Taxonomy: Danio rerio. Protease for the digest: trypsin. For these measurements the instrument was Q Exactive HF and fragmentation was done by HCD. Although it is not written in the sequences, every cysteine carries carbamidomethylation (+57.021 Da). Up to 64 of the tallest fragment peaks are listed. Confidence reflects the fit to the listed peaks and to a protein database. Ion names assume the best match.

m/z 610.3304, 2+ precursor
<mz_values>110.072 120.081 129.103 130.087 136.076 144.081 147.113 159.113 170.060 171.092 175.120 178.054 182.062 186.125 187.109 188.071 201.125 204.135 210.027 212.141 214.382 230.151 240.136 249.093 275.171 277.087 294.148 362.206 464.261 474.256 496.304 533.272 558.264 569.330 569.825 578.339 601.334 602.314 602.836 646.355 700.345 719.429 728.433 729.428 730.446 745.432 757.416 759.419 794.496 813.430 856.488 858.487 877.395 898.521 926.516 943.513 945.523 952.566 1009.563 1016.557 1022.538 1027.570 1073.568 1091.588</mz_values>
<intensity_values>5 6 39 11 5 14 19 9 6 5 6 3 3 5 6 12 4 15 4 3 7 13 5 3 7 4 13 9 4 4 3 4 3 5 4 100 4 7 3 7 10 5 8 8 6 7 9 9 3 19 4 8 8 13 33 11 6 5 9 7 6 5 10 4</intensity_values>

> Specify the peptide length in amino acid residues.
10 amino acid residues.

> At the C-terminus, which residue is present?
Lysine, i.e. K.

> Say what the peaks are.
147.113 [y1], 294.148 [y2], 187.109 [b2], 474.256 [b4], 700.345 [b6], 813.430 [b7], 926.516 [b8], 129.103 [y1-H2O], 130.087 [y1-NH3], 230.151 [y2-CH4SO], 159.113 [a2], 898.521 [a8], 601.334 [parent-H2O^2]

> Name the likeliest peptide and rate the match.
SVMRPELIM[+15.9949]K
ID confidence: very high, 99%